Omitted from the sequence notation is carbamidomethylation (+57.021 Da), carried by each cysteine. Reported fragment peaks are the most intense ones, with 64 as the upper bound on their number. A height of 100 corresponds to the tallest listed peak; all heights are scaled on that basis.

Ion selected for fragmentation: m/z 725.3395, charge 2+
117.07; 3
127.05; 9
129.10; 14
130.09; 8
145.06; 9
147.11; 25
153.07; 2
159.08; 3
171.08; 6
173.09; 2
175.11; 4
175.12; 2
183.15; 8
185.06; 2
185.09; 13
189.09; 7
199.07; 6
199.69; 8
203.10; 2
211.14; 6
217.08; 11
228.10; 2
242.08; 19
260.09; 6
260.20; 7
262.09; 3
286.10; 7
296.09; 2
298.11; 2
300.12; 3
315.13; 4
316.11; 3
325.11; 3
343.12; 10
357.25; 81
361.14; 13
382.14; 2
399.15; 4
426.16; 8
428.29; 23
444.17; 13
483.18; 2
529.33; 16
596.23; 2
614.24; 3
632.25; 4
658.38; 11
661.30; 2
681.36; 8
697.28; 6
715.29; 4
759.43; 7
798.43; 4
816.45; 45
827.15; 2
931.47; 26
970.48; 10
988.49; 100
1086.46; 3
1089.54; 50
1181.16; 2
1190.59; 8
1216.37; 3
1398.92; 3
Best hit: GSDTTGDGTETAPLK - secure
Modifications: none | Molecular formula: C58H96N16O27 | Matched intensity: 84% | Backbone bonds with an ion: 13 of 14 | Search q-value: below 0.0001 | Source protein: Asparagine--tRNA ligase, cytoplasmic (G4LWW1) | Position in protein: 10-24 | Measured neutral mass: 1448.664 Da
Fragment matches: a2 at 117.07, b2-18 at 127.05, y1-18 at 129.10, y1-17 at 130.09, b2 at 145.06, y1 at 147.11, int TG at 159.08, int TA at 173.09, int TT-28 at 175.11, int PL-28 at 183.15, int TT-18 at 185.09, int DT-28 at 189.09, int DT-18 at 199.07, int TT at 203.10, int PL at 211.14, int DT at 217.08, b3-18 at 242.08, b3 at 260.09, y2 at 260.20, b4-18 at 343.12, y3 at 357.25, b4 at 361.14, y4 at 428.29, b5-18 at 444.17, y5 at 529.33, y6 at 658.38, y7 at 759.43, y8-18 at 798.43, y8 at 816.45, y9 at 931.47, y10-18 at 970.48, y10 at 988.49, y11 at 1089.54, y12 at 1190.59

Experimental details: The sample is from Schistosoma mansoni. Sample conditions: material: esophageal fragment; time: adult, 45 days after mouse infection. The digest was prepared with trypsin.